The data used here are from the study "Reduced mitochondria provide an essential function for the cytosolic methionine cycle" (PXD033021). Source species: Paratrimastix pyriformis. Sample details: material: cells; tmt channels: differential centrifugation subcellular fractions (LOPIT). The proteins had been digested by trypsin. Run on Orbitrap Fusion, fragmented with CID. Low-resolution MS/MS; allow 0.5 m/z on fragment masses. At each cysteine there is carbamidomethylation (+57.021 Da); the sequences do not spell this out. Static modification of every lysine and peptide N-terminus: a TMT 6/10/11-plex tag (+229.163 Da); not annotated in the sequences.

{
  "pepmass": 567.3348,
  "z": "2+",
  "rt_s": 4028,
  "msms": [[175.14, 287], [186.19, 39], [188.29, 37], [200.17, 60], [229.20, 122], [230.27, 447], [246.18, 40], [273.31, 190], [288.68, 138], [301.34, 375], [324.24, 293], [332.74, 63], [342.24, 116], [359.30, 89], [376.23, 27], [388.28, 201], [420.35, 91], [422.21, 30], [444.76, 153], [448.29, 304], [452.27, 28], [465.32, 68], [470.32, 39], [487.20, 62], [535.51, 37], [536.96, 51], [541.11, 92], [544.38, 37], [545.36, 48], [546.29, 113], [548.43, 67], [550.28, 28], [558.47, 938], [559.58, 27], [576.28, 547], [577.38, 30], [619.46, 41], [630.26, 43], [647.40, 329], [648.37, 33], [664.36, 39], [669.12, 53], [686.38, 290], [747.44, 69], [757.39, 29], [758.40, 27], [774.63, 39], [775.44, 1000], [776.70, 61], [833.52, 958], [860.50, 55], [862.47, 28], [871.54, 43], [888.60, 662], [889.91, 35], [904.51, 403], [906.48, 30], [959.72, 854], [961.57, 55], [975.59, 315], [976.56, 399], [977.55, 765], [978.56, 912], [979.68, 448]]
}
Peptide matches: {"AFQAQLAR": "99%"}
PTMs: only the fixed ones
Calculated mass: 1132.6556 Da
Precursor error: -0.5 ppm
Explained intensity: 50%
Annotated peaks:
775.44 → b5
833.52 → y7
959.72 → b7
888.60 → b6
576.28 → b3
301.34 → b1
647.40 → b4
448.29 → b2
686.38 → y6
175.14 → y1
273.31 → a1
229.20 → y2-NH3
342.24 → y3-NH3
420.35 → a2
359.30 → y3
747.44 → a5
548.43 → a3
860.50 → a6
871.54 → b6-NH3
246.18 → y2
470.32 → y4-NH3
648.37 → b4 iso1
577.38 → b3 iso1
757.39 → b5-H2O